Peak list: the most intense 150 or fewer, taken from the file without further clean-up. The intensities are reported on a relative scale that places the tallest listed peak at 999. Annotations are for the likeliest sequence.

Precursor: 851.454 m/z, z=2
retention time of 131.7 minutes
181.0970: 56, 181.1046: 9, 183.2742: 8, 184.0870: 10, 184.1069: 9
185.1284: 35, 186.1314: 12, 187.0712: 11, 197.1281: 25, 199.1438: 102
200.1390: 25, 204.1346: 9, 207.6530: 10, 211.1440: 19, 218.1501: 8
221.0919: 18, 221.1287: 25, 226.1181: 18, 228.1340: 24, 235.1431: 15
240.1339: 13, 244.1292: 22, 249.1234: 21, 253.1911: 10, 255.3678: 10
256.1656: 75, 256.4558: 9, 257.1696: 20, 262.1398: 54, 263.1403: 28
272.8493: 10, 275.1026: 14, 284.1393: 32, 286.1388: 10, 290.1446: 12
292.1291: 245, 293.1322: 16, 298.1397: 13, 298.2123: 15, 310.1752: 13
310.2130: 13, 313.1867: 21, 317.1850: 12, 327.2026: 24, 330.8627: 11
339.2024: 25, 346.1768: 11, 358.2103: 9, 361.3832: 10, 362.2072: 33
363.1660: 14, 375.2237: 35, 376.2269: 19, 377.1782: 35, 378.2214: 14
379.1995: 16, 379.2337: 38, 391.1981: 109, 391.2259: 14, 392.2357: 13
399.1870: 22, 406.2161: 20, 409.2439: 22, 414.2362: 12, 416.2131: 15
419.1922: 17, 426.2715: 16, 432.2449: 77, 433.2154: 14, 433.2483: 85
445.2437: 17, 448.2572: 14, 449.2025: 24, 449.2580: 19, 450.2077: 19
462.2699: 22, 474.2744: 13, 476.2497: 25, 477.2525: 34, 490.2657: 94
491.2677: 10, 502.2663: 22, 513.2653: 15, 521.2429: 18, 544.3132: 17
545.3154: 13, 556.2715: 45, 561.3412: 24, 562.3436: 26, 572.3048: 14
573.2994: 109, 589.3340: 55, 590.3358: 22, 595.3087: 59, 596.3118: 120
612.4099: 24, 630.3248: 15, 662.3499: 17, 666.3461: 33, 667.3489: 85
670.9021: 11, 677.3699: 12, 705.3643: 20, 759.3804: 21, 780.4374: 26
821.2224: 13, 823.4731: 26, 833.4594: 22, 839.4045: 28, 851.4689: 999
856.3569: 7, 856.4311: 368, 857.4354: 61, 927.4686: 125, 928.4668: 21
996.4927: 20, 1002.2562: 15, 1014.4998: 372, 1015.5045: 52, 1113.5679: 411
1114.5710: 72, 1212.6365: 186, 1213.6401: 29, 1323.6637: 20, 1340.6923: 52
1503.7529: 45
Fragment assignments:
m/z 1113.57: y10+
m/z 1014.50: y9+
m/z 856.43: y7+
m/z 292.13: internal-YQ
m/z 1212.64: y11+
m/z 927.47: y8+
m/z 573.30: y5+
m/z 391.20: internal-VYQ
m/z 199.14: b2+
m/z 490.27: b4+
m/z 1114.57: y10+ M+1
m/z 857.44: y7+ M+1
m/z 589.33: b5+
m/z 1015.50: y9+ M+1
m/z 1340.69: y12+
m/z 556.27: y5-NH3+
m/z 1503.75: y13+
m/z 377.18: y3+
m/z 362.21: b3+
m/z 284.14: internal-PW
m/z 1213.64: y11+ M+1
m/z 263.14: internal-VY
m/z 839.40: y7-NH3+
m/z 197.13: internal-PV
m/z 476.25: y4+
m/z 200.14: internal-QV-CO
m/z 228.13: internal-QV
m/z 327.20: internal-QVV
m/z 561.34: a5+
m/z 462.27: a4+
m/z 590.34: b5+ M+1
m/z 399.19: internal-PVSD
m/z 759.38: y6+
m/z 928.47: y8+ M+1
m/z 996.49: y9-H2O+
m/z 1323.66: y12-NH3+
m/z 293.13: internal-YQ M+1
m/z 235.14: internal-VY-CO
m/z 572.30: b5-NH3+
m/z 414.24: internal-QVVS
m/z 290.14: y2+
m/z 491.27: b4+ M+1
Proposed sequence: VVYQVVSAPWPVSDR
How sure: confident, 99%
Other possibilities: none close
Elemental formula: C79H120N20O22
Calculated mass: 1700.8886 Da
Explained intensity: 52%
Bonds covered: 12 of 14
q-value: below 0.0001
Species: Chlorobaculum tepidum
Measured neutral mass: 1700.893 Da

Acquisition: Origin (species): Chlorobaculum tepidum TLS. Conditions of this sample: material: whole cell lysate; time: 40 hours post incubation. Digestion was done with trypsin. The peptide ions were fragmented by HCD.